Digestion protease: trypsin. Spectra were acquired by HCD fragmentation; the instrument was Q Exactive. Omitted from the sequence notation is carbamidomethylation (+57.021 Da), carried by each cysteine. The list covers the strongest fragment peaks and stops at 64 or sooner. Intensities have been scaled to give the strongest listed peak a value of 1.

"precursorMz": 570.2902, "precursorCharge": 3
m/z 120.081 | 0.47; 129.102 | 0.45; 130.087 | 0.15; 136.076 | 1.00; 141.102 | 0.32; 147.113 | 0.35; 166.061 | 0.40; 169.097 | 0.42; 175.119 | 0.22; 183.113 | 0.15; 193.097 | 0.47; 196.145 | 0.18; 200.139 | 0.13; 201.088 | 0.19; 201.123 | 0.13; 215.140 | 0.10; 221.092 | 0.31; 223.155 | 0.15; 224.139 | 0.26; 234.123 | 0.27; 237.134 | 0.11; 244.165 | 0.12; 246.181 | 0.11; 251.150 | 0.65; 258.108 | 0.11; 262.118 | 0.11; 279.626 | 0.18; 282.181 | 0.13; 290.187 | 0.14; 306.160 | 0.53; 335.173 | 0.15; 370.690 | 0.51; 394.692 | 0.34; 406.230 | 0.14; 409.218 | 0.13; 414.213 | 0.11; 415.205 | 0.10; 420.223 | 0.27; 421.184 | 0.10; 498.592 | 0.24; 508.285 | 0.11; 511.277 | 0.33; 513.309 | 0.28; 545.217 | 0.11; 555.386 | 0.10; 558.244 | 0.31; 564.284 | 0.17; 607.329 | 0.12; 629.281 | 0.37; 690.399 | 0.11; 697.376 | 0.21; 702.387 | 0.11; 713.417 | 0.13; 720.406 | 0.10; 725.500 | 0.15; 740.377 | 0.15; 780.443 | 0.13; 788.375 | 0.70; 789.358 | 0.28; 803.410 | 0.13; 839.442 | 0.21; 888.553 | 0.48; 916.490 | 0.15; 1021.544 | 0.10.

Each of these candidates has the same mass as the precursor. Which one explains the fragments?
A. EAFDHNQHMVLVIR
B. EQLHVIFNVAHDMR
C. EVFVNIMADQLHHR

B, which is EQLHVIFNVAHDMR. Matching b and y ions: 2 for A, 9 for B and 2 for C.

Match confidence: 99%
Annotated peaks: imm(F) at 120.081, y1 at 175.119, b2 at 258.108, y4++ at 279.626, y2 at 306.160, y3 at 421.184, y4 at 558.244, precursor-H2O+++ at 564.284, b5 at 607.329, y5 at 629.281, b6-H2O at 702.387, b6 at 720.406